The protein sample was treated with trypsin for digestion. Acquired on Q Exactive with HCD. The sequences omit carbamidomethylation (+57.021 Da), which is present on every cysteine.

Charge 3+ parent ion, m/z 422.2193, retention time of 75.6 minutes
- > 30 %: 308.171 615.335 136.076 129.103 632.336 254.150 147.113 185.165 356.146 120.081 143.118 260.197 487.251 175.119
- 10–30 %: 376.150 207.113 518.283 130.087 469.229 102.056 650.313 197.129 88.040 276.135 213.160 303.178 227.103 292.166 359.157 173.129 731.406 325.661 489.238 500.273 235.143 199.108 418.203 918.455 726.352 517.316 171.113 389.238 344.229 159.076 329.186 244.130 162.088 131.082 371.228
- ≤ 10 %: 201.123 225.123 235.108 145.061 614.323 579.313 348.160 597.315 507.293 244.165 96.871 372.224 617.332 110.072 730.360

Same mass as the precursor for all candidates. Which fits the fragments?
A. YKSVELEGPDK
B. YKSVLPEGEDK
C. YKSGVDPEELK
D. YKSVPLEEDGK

The peptide is YKSGVDPEELK (C).

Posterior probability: 0.99
Ion assignments: immonium D = 88.040, immonium E = 102.056, y_1-H2O = 129.103, y_1-NH3 = 130.087, immonium Y = 136.076, y_1 = 147.113, internal-SGV = 244.130, y_2 = 260.197, b_2 = 292.166, y_5++ = 308.171, b_6++ = 325.661, internal-PEE = 356.146, internal-SGVD = 359.157, y_3-H2O = 371.228, internal-KSGV = 372.224, y_3 = 389.238, internal-PEEL = 469.229, y_9++ = 487.251, y_4-H2O = 500.273, y_4 = 518.283, y_5 = 615.335, b_6 = 650.313, y_6 = 730.360